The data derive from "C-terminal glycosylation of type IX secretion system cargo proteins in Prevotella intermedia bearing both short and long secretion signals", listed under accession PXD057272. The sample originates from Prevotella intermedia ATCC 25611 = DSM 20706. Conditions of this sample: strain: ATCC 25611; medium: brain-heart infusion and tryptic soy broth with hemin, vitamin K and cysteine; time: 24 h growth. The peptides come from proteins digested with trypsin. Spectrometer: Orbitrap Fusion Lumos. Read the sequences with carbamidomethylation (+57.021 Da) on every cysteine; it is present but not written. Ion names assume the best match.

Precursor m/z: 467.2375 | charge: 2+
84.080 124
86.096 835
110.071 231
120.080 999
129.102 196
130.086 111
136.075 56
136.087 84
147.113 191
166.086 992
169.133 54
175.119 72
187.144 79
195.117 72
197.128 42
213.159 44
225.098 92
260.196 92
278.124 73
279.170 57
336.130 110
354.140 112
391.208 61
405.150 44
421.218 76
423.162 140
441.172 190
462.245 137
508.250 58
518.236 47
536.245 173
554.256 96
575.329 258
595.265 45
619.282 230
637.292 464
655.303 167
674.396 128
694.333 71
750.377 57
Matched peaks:
  166.086 y1
  279.170 y2
  354.140 b3
  441.172 b4
  554.256 b5
  655.303 b6
  336.130 b3-H2O
  423.162 b4-H2O
  536.245 b5-H2O
  637.292 b6-H2O
  750.377 b7-H2O
  225.098 int(SH)
  86.096 immonium L/I
  110.071 immonium H
  120.080 immonium F
Best match: ESHSITIF
Confidence: 0.99
PTMs: none | Theoretical neutral mass: 932.4603 Da | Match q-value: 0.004 | Observed mass: 932.460 Da | Peptide ends: one end was not made by the enzyme